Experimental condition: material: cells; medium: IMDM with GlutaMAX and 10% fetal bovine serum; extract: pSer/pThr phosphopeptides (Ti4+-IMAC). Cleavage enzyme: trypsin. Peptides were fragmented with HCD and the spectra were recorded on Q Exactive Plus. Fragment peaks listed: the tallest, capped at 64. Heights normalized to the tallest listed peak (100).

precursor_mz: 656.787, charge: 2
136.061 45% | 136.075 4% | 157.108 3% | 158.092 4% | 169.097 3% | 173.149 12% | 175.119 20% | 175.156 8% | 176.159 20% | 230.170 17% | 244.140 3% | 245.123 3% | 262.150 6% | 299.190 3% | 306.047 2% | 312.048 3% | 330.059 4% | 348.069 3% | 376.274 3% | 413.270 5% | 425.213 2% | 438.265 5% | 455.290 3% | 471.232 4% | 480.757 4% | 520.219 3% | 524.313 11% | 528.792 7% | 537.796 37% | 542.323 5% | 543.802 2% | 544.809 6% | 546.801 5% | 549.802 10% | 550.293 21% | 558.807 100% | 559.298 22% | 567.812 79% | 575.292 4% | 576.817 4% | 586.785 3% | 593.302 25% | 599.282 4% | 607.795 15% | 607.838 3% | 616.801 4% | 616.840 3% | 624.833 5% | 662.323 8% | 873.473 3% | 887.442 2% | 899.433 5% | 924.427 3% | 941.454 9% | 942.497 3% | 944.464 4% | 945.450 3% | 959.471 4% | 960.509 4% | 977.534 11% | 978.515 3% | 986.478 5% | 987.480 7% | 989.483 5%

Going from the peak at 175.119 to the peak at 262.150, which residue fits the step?
The two peaks differ by 87.031; this matches serine (S), residue mass 87.032.

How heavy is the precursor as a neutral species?
(m/z − 1.00728) × 2 = 1311.559 Da.

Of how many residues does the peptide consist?
Residues: 8.

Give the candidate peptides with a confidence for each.
(tmt)-S(ph)RS(ph)PAYSR (very strong)

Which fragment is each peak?
136.075 immonium Y
157.108 y1-H2O
158.092 y1-NH3
175.119 y1
230.170 tag ion
244.140 y2-H2O
245.123 y2-NH3
262.150 y2
425.213 y3
455.290 b2-H3PO4
575.292 y5-H2O
593.302 y5
607.795 precursor-H3PO4(2+)
662.323 y6-H3PO4

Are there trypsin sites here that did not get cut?
1, after R2.

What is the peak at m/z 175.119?
m/z 175.119 is due to y1, that is, the last residue (R), charge 1+.

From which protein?
Cyclin-dependent kinase 12 (CDK12, Q9NYV4), residues 357 to 364.

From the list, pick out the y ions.
y1, y2, y3 and y5.